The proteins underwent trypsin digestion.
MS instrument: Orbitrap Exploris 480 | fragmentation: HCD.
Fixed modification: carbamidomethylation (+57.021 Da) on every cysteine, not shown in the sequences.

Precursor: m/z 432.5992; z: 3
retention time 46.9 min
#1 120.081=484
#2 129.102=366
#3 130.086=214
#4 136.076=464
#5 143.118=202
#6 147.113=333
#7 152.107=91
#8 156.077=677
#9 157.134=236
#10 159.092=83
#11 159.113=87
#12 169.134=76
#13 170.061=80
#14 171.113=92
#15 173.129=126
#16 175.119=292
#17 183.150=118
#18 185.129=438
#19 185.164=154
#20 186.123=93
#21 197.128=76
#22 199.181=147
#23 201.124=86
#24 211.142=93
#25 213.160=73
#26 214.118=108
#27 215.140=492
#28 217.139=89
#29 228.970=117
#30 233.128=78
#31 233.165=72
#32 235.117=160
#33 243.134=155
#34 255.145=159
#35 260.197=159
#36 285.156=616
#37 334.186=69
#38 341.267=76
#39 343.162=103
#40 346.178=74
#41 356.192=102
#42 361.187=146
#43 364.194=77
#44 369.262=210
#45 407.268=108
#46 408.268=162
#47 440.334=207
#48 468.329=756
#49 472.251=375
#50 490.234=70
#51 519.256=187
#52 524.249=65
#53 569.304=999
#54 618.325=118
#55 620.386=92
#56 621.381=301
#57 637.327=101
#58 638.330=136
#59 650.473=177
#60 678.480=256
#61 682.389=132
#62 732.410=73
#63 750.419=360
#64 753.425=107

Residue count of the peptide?
Residues: 11.

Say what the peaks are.
120.081 [b2-NH3 2+], 136.076 [Y immonium], 156.077 [y1], 255.145 [y2], 341.267 [a3], 356.192 [y3], 369.262 [b3], 440.334 [a4], 468.329 [b4], 519.256 [y4], 618.325 [y5]

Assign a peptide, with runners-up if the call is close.
RVIVPLVYTVH
ID confidence: 0.99